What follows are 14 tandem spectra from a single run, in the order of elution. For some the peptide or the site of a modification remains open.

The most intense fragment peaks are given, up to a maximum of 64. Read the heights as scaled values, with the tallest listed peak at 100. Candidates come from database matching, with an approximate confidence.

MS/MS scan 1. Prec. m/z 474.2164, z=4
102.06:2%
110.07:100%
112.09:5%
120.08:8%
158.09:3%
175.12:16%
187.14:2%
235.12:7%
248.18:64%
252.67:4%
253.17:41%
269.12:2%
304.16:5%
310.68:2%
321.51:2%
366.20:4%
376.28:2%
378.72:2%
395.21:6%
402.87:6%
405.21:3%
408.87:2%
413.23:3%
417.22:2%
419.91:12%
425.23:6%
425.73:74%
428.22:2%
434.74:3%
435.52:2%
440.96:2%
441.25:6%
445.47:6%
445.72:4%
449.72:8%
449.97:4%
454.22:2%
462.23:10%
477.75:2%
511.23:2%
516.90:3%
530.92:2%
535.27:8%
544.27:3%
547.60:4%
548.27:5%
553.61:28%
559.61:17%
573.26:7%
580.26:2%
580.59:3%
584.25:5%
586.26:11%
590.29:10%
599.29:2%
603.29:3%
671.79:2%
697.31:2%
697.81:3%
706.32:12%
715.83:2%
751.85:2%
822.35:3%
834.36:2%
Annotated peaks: {"y1 +R": 175.12, "y2 +E": 304.16, "y3 +T": 405.21, "y4 +G": 462.23, "y5 +Q": 590.29, "y7 +ED": 834.36, "b8^3": 435.52, "y1-NH3": 158.09, "y5-NH3": 573.26, "b7-H2O^2": 586.26, "p-H3PO4^4": 449.72, "E immonium": 102.06, "H immonium": 110.07, "R-NH3 immonium": 112.09, "p-H3PO4^4 M+1": 449.97}
Peptide: (+229.16)-HPSWRS(+79.97)EDQGTER, 60% or (+229.16)-HPS(+79.97)WRSEDQGTER, 40%
The doubt is over which residue is modified.

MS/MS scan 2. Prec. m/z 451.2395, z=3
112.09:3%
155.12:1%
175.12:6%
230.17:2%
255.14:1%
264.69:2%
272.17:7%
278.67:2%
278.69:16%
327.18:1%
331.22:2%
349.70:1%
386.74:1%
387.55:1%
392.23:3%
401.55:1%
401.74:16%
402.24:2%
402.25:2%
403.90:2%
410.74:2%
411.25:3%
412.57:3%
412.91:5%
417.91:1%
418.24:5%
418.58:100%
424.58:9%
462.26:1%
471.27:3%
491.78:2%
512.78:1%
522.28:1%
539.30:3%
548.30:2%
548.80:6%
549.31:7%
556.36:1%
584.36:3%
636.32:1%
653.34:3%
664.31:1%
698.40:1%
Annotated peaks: {"y1 +R": 175.12, "y2 +P": 272.17, "y4^2 +QR": 278.67, "y6^2 +LN": 392.23, "b1 +(+229.16)-T": 331.22, "b2 +A": 402.25, "y2-NH3": 255.14, "y3-NH3": 411.25, "y4-NH3": 539.30, "y5-NH3": 653.34, "y5-NH3^2": 327.18, "y8-H3PO4^2": 462.26, "b3-H3PO4": 471.27, "b4-H3PO4": 584.36, "b5-H3PO4": 698.40, "b7-H3PO4^2": 491.78, "p-H3PO4^3": 418.58, "R-NH3 immonium": 112.09, "cleaved tag": 230.17}
Peptide: (+229.16)-TAS(+79.97)LNQRPR, 99%

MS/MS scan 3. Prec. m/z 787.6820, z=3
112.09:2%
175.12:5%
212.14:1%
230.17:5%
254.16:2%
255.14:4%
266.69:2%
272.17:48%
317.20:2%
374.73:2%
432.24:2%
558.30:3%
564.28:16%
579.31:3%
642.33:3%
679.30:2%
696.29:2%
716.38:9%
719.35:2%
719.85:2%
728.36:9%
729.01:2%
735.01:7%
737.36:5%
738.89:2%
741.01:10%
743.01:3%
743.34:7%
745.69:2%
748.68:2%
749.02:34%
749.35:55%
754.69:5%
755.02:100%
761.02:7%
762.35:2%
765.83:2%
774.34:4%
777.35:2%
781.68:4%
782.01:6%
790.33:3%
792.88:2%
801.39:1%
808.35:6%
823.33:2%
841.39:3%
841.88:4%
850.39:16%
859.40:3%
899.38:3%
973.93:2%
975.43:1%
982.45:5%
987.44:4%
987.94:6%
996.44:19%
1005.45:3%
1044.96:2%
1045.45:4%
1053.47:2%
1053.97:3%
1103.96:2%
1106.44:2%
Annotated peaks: {"y1 +R": 175.12, "y2 +P": 272.17, "y4 +YE": 564.28, "y5 +D": 679.30, "y6 +E": 808.35, "y13^2": 823.33, "b1 +(+229.16)-S": 317.20, "b6": 716.38, "b9^2 +RER": 579.31, "b13^2": 777.35, "b15^2 +ED": 899.38, "y2-H2O": 254.16, "y2-NH3": 255.14, "y6-H2O": 790.33, "y10-H3PO4": 1106.44, "y12-H3PO4^2": 696.29, "y13-H3PO4^2": 774.34, "y18-H3PO4^2": 973.93, "b11-H3PO4^2": 642.33, "b13-H3PO4^2": 728.36, "b14-H3PO4^2": 792.88, "b15-H3PO4^2": 850.39, "b17-H3PO4^2": 996.44, "p-H3PO4^3": 755.02, "p-H2O^3": 781.68, "p-NH3^3": 782.01, "R-NH3 immonium": 112.09, "cleaved tag": 230.17}
Peptide: (+229.16)-SAAAADRERGS(+79.97)GDEDYEPR, 99%

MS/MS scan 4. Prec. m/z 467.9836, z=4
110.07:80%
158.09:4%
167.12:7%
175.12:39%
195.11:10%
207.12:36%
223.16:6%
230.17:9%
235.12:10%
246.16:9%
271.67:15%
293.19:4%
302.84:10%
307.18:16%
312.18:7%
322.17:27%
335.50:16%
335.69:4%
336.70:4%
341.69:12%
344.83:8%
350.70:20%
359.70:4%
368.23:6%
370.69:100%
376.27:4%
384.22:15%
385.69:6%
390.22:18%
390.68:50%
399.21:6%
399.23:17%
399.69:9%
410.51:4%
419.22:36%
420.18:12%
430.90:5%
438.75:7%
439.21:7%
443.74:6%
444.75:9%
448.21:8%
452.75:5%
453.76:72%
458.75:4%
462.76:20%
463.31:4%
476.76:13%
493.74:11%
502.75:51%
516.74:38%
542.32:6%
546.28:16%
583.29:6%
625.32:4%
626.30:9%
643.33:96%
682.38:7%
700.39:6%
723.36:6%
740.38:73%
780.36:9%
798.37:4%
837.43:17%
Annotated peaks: {"y1 +R": 175.12, "y2 +H": 312.18, "y3 +S": 399.21, "y4 +F": 546.28, "y5 +P": 643.33, "y5^2": 322.17, "y6 +P": 740.38, "y6^2": 370.69, "y7 +P": 837.43, "y7^2": 419.22, "b5": 798.37, "b5^2": 399.69, "b6^2 +P": 448.21, "b7^2 +H": 516.74, "b7^3": 344.83, "y1-NH3": 158.09, "y5-H2O": 625.32, "y5-NH3": 626.30, "y6-NH3": 723.36, "b3-H3PO4": 542.32, "b3-H3PO4^2": 271.67, "b4-H3PO4^2": 307.18, "b5-H3PO4": 700.39, "b5-H2O": 780.36, "b5-H3PO4^2": 350.70, "b5-H2O^2": 390.68, "b6-H3PO4^2": 399.23, "b6-H2O^2": 439.21, "int. PP-CO": 167.12, "int. PP": 195.11, "int. PH-CO": 207.12, "int. PH": 235.12, "H immonium": 110.07, "cleaved tag": 230.17}
Peptide: (+229.16)-RSS(+79.97)ASPHPPPFSHR, 65% or (+229.16)-RS(+79.97)SASPHPPPFSHR, 35%
The doubt is over which residue is modified.

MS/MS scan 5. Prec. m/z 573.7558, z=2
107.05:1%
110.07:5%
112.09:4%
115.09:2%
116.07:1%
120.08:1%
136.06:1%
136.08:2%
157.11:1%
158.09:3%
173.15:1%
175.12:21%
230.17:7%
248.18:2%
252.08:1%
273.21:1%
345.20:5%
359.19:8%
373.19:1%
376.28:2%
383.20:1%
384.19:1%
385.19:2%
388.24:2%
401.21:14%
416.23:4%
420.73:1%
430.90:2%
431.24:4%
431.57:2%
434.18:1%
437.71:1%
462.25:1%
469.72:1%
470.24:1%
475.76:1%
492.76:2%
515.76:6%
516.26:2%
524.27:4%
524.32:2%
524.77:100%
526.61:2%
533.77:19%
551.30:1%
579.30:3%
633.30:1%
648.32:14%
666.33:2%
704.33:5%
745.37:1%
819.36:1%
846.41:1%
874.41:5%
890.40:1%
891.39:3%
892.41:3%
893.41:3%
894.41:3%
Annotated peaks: {"y1 +R": 175.12, "y3 +PE": 401.21, "b1 +(+229.16)-D": 345.20, "b2 +A": 416.23, "b3 +Y": 579.30, "y1-H2O": 157.11, "y1-NH3": 158.09, "y3-H2O": 383.20, "y3-NH3": 384.19, "y4-H3PO4": 470.24, "y5-H3PO4": 633.30, "y6-H3PO4": 704.33, "b4-H3PO4": 648.32, "b5-H3PO4": 745.37, "b6-H3PO4": 874.41, "a2": 388.24, "a3": 551.30, "p-H3PO4^2": 524.77, "R-NH3 immonium": 112.09, "Y immonium": 136.08, "cleaved tag": 230.17}
Peptide: (+229.16)-DAYS(+79.97)PER, 99%

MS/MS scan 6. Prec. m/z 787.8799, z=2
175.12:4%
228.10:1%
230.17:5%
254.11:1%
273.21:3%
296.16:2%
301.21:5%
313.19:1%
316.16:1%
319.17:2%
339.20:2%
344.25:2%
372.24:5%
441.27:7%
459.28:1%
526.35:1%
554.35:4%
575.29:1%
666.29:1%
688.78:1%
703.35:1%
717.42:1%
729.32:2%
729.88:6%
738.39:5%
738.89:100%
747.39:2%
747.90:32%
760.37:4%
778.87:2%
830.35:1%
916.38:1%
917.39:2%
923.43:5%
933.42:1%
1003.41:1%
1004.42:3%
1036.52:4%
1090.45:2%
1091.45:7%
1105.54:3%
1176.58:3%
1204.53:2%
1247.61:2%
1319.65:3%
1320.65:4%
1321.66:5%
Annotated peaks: {"y1 +R": 175.12, "y6": 575.29, "y8 +GA": 703.35, "y9 +G": 760.37, "y10 +Y": 923.43, "y11 +I": 1036.52, "b1 +(+229.16)-A": 301.21, "b2 +A": 372.24, "y3-NH3": 316.16, "y12-H3PO4": 1105.54, "y13-H3PO4": 1176.58, "b3-H3PO4": 441.27, "b4-H3PO4": 554.35, "a1": 273.21, "a2": 344.25, "p-H3PO4^2": 738.89, "p-H2O^2": 778.87, "cleaved tag": 230.17}
Peptide: (+229.16)-AAS(+79.97)IYGGAGGQGTR, 99%

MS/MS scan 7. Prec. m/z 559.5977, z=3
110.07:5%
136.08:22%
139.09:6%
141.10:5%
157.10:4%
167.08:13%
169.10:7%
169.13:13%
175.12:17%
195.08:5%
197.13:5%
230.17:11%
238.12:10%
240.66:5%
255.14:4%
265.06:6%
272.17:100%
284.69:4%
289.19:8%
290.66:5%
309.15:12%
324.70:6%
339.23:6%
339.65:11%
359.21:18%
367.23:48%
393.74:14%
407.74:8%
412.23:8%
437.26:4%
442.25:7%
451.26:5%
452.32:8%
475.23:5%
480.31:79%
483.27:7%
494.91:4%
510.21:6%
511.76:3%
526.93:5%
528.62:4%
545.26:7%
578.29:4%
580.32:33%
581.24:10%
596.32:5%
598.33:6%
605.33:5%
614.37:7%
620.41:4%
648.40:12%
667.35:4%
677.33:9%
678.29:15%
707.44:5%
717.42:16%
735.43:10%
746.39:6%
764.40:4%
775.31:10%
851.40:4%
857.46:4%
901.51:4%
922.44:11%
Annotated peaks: {"y1 +R": 175.12, "y2 +P": 272.17, "y4 +GT(+79.97)": 510.21, "y5 +A": 581.24, "y6 +P": 678.29, "y6^2": 339.65, "b1 +(+229.16)-H": 367.23, "b2 +L": 480.31, "b2^2": 240.66, "b3^2 +P": 289.19, "b4 +A": 648.40, "b4^2": 324.70, "y2-NH3": 255.14, "y4-H3PO4": 412.23, "y5-H3PO4": 483.27, "y6-H3PO4": 580.32, "y6-H3PO4^2": 290.66, "y7-H3PO4": 667.35, "y8-H3PO4": 764.40, "b5-H3PO4": 717.42, "b5-H3PO4^2": 359.21, "b6-H3PO4^2": 407.74, "b7-H3PO4": 901.51, "b7-H3PO4^2": 451.26, "a1": 339.23, "a2": 452.32, "a4": 620.41, "p-H3PO4^3": 526.93, "int. PA-CO": 141.10, "int. PA": 169.10, "int. S(+79.97)P": 265.06, "H immonium": 110.07, "cleaved tag": 230.17}
Peptide: (+229.16)-HLPAS(+79.97)PSPAGT(+79.97)PR, 99%

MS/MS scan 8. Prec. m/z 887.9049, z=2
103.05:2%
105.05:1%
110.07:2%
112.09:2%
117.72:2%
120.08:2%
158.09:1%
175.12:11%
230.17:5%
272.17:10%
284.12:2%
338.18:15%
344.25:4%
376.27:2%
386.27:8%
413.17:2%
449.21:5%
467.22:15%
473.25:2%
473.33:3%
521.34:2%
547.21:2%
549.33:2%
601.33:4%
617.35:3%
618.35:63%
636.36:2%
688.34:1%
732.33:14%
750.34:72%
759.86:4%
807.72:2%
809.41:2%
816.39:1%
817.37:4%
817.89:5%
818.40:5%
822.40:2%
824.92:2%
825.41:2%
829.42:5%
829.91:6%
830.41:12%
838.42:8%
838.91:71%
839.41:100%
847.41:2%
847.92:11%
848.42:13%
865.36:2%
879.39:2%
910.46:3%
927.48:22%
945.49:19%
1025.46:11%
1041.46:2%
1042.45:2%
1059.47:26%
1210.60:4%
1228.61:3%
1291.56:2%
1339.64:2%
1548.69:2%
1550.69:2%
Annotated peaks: {"y1 +R": 175.12, "y2 +Y": 338.18, "y3 +E": 467.22, "y6 +PAD": 750.34, "y7 +D": 865.36, "y9 +PP": 1059.47, "b1 +(+229.16)-R": 386.27, "b2 +Y": 549.33, "b6": 1025.46, "y1-NH3": 158.09, "y3-H2O": 449.21, "y6-H2O": 732.33, "y9-H2O": 1041.46, "y9-NH3": 1042.45, "b3-H3PO4": 618.35, "b6-H3PO4": 927.48, "b9-H3PO4": 1210.60, "b9-NH3": 1291.56, "b10-H3PO4": 1339.64, "a2": 521.34, "a3": 688.34, "p-H3PO4^2": 838.91, "p-NH3^2": 879.39, "int. DPA": 284.12, "int. PADE": 413.17, "R-NH3 immonium": 112.09, "cleaved tag": 230.17, "p-H3PO4^2 M+1": 839.41}
Peptide: (+229.16)-RYS(+79.97)PPDPADEYR, 99%

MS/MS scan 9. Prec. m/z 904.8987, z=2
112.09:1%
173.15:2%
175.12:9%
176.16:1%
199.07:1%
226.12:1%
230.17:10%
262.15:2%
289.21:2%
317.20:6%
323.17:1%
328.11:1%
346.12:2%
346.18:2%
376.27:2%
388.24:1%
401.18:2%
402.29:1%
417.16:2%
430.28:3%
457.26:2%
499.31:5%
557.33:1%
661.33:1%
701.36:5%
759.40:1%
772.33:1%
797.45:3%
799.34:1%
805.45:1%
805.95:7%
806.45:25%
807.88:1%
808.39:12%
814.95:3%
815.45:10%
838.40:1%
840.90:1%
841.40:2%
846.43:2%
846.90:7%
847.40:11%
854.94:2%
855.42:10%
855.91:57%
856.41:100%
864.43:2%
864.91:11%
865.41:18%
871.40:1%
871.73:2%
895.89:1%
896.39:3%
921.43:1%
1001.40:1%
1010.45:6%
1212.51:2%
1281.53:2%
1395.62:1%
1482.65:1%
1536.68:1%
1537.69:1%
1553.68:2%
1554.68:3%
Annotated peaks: {"y1 +R": 175.12, "y6": 661.33, "y7 +F": 808.39, "y9 +SD": 1010.45, "y11 +SD": 1212.51, "b1 +(+229.16)-S": 317.20, "b2 +L": 430.28, "b5 +S(+79.97)SD": 799.34, "b7 +SD": 1001.40, "y3-NH3": 401.18, "y12-H3PO4": 1281.53, "b3-H3PO4": 499.31, "b5-H3PO4": 701.36, "b13-H3PO4": 1536.68, "a1": 289.21, "a2": 402.29, "p-H3PO4^2": 855.91, "p-H2O^2": 895.89, "R-NH3 immonium": 112.09, "cleaved tag": 230.17, "p-H3PO4^2 M+1": 856.41, "p-H2O^2 M+1": 896.39, "b13-H3PO4 M+1": 1537.69}
Peptide: (+229.16)-SLS(+79.97)SDSDFSGVNER, 98%

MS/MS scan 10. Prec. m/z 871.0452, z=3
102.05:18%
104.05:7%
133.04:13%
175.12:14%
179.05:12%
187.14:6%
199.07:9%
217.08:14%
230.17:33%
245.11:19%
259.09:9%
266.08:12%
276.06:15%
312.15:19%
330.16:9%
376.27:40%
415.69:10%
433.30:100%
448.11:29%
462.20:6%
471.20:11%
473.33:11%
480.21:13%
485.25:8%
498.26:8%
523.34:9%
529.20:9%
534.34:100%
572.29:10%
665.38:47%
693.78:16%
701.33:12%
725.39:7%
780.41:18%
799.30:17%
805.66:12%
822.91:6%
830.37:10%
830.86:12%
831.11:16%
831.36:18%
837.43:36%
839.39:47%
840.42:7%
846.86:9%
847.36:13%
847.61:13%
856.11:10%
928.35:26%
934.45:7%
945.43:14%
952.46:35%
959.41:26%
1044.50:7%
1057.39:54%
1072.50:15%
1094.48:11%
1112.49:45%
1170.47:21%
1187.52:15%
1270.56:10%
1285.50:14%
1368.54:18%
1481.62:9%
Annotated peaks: {"y1 +K(+229.16)": 376.27, "y2 +G": 433.30, "y3 +T": 534.34, "y4 +M": 665.38, "y5 +D": 780.41, "y6 +G": 837.43, "y7 +D": 952.46, "y8 +C(+57.02)": 1112.49, "b5": 799.30, "b6 +E": 928.35, "b7 +E": 1057.39, "b8 +L": 1170.47, "b9 +D": 1285.50, "y7-H2O": 934.45, "y8-H2O": 1094.48, "b3-H3PO4": 485.25, "b4-H3PO4": 572.29, "b5-H3PO4": 701.33, "b6-H3PO4": 830.37, "b7-H3PO4": 959.41, "b8-H3PO4": 1072.50, "b9-H3PO4": 1187.52, "b10-H2O": 1368.54, "b11-H2O": 1481.62, "int. SE-H2O": 199.07, "int. SE": 217.08, "int. EE": 259.09, "int. C(+57.02)D": 276.06, "int. LDT-H2O": 312.15, "int. LDT": 330.16, "int. C(+57.02)DGD": 448.11, "E immonium": 102.05, "M immonium": 104.05, "C(cam) immonium": 133.04, "cleaved tag": 230.17}
Peptide: (+229.16)-EGS(+79.97)SEEELDTLC(+57.02)DGDMTGK(+229.16), 70% or (+229.16)-EGSS(+79.97)EEELDTLC(+57.02)DGDMTGK(+229.16), 30%
The doubt is over which residue is modified.

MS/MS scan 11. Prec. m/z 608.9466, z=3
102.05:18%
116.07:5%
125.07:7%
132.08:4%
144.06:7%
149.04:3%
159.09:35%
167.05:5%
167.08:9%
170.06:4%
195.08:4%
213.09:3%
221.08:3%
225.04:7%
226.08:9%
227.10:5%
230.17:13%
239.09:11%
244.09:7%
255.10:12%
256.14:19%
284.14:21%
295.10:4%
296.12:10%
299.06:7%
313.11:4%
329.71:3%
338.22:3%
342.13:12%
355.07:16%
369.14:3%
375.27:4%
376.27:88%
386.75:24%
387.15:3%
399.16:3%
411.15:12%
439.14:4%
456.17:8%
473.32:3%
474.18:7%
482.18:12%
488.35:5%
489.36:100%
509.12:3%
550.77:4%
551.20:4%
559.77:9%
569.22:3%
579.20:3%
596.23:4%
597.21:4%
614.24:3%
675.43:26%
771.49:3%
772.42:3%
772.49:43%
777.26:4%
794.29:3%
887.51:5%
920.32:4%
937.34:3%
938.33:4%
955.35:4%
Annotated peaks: {"y1 +K(+229.16)": 376.27, "y2 +L": 489.36, "y3 +W": 675.43, "y3^2": 338.22, "y4 +P": 772.49, "y4^2": 386.75, "y5 +D": 887.51, "b1 +(+42.01)-T": 144.06, "b3 +EN": 387.15, "b4 +S": 474.18, "y3-NH3^2": 329.71, "b2-H2O": 255.10, "b3-H2O": 369.14, "b4-H2O": 456.17, "b6-H3PO4": 614.24, "b9-H3PO4": 955.35, "a1": 116.07, "int. DP": 213.09, "int. EN-H2O": 226.08, "int. PE": 227.10, "int. EN": 244.09, "int. PW-CO": 256.14, "int. PW": 284.14, "int. PED": 342.13, "int. DPW": 399.16, "int. S(+79.97)PED": 509.12, "E immonium": 102.05, "W immonium": 159.09, "cleaved tag": 230.17}
Peptide: (+42.01)-TENSAS(+79.97)PEDPWLK(+229.16), 95%

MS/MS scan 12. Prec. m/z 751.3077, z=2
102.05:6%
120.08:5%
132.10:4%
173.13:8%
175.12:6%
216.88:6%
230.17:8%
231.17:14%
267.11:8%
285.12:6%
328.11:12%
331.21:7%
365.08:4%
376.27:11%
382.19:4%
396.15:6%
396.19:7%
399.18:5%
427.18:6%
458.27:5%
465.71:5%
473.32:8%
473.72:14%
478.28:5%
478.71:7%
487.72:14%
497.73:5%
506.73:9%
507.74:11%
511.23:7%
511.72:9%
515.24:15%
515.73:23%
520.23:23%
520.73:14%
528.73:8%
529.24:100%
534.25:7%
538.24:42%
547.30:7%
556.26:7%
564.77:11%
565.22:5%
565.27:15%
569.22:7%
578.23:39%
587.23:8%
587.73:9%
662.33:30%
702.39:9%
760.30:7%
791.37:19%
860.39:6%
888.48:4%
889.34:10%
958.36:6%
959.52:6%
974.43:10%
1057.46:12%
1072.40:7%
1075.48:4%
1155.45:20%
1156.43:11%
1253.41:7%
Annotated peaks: {"y1 +I": 132.10, "y2 +V": 231.17, "b1 +(+229.16)-T": 331.21, "b2 +F": 478.28, "b4 +S(+79.97)D": 760.30, "b5 +E": 889.34, "b3-H3PO4": 547.30, "b4-H3PO4": 662.33, "b5-H3PO4": 791.37, "b6-H3PO4": 958.36, "b7-H3PO4": 1072.40, "b8-H2O": 1253.41, "E immonium": 102.05, "F immonium": 120.08, "cleaved tag": 230.17}
Peptide: (+229.16)-TFS(+79.97)DES(+79.97)NTVI, 98%

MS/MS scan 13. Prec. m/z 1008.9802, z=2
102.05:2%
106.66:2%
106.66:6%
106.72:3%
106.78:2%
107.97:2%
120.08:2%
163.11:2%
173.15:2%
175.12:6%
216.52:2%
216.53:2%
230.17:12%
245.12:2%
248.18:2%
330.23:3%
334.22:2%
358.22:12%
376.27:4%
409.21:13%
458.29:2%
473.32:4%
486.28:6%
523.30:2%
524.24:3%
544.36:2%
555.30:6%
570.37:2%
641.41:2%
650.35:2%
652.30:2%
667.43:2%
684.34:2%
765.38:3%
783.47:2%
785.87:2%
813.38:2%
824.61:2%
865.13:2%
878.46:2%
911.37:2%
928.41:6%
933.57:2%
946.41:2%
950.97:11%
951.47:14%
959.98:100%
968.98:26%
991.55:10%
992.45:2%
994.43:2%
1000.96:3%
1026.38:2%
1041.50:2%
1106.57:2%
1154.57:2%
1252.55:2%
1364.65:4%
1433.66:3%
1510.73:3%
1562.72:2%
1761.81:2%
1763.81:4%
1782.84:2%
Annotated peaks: {"y1 +R": 175.12, "y3 +FS": 409.21, "y4 +D": 524.24, "y5 +Q": 652.30, "y6 +L": 765.38, "y7 +L": 878.46, "y8 +L": 991.55, "y9 +D": 1106.57, "y11 +EE": 1364.65, "b1 +(+229.16)-Q": 358.22, "b2 +Q": 486.28, "b6": 1026.38, "b8 +LL": 1252.55, "y2-NH3": 245.12, "y12-H3PO4": 1433.66, "b3-H3PO4": 555.30, "b4-H3PO4": 684.34, "b5-H3PO4": 813.38, "b6-H3PO4": 928.41, "b7-H3PO4": 1041.50, "b8-H3PO4": 1154.57, "b11-H3PO4": 1510.73, "a1": 330.23, "a2": 458.29, "p-H3PO4^2": 959.98, "E immonium": 102.05, "F immonium": 120.08, "cleaved tag": 230.17}
Peptide: (+229.16)-QQS(+79.97)EEDLLLQDFSR, 99%

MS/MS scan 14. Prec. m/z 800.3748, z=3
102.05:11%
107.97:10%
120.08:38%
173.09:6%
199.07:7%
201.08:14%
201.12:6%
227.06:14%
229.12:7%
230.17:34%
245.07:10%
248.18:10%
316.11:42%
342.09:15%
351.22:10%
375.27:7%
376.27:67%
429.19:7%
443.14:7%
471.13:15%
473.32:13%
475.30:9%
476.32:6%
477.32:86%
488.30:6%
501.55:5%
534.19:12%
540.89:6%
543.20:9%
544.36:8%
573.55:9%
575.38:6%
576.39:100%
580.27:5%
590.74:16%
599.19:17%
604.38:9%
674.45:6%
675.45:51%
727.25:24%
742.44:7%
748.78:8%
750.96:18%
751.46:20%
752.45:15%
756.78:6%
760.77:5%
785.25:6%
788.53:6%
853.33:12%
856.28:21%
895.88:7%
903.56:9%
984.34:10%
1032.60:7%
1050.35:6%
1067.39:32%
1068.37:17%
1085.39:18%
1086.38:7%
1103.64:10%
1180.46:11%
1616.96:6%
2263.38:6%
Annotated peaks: {"y1 +K(+229.16)": 376.27, "y2 +T": 477.32, "y3 +V": 576.39, "y4 +V": 675.45, "y5 +L": 788.53, "y6 +D": 903.56, "y7 +E": 1032.60, "y8 +A": 1103.64, "b2-H3PO4": 227.06, "b3-H3PO4": 342.09, "b4-H3PO4": 471.13, "b5-H3PO4": 599.19, "b6-H3PO4": 727.25, "b7-H3PO4": 856.28, "b8-H3PO4": 984.34, "b9-H3PO4": 1085.39, "int. AE-CO": 173.09, "int. AE": 201.08, "int. VT": 201.12, "int. DL": 229.12, "int. DE": 245.07, "int. AED": 316.11, "int. IAED": 429.19, "E immonium": 102.05, "cleaved tag": 230.17}
Peptide: (+42.01)-S(+79.97)DDEQQEQTIAEDLVVTK(+229.16), 99%

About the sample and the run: Origin (species): Danio rerio. Sample conditions: material: liver; extract: IMAC phosphopeptide enrichment; tmt mix: wild type and elovl6 knockout livers. The proteins had been digested by trypsin. The instrument was Q Exactive Plus, and the fragmentation method was HCD.